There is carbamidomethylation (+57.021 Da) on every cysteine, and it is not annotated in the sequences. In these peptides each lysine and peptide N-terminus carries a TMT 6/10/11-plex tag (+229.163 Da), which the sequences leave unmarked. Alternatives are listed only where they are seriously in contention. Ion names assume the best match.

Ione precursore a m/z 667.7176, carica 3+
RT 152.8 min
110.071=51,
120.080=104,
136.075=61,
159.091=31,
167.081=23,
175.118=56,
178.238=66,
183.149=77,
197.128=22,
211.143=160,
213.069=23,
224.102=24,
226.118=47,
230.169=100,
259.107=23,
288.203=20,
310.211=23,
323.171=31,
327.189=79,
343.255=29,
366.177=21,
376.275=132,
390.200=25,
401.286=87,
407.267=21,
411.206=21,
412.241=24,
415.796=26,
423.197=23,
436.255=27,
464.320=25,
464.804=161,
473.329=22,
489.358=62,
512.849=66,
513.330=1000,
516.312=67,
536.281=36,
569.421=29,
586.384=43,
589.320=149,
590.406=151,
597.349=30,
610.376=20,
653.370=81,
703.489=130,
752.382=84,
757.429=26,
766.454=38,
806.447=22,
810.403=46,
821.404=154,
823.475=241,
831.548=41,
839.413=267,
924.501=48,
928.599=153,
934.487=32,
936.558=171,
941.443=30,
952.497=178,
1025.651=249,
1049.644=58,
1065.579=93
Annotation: 175.12 = y1, 288.20 = y2, 401.29 = y3, 516.31 = y4, 653.37 = y5, 327.19 = y5^2, 766.45 = y6, 823.48 = y7, 412.24 = y7^2, 936.56 = y8, 1049.64 = y9, 343.26 = b1, 589.32 = b3, 752.38 = b4, 839.41 = b5, 952.50 = b6, 1065.58 = b7, 806.45 = y7-NH3, 821.40 = b5-H2O, 934.49 = b6-H2O, 924.50 = a6, 366.18 = IHD internal, 423.20 = GIHD internal, 110.07 = immonium H, 136.08 = immonium Y, 230.17 = whole tag
Rank 1: IMDYSLLLGIHDIIR
Conf.: confident, 99%
Mods: only the fixed ones
Elemental formula: C89[13C]4H154N21[15N]O24S
Theoretical neutral mass: 2000.1332 Da
Precursor error: -1.1 ppm
Intensity explained: 41%
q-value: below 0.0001
Protein: Phosphatidylinositol 5-phosphate 4-kinase type-2 gamma (PIP4K2C, A0ABI7Z5Z7)
Protein positions: 278-292
Precursor neutral mass: 2000.131 Da
Residues whose order the peaks leave open: M2-D3

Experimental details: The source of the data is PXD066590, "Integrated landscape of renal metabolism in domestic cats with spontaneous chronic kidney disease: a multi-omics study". Organism: Felis catus. Sample conditions: material: kidney medulla. Enzyme used for proteolysis: trypsin. Which instrument? Orbitrap Fusion Lumos.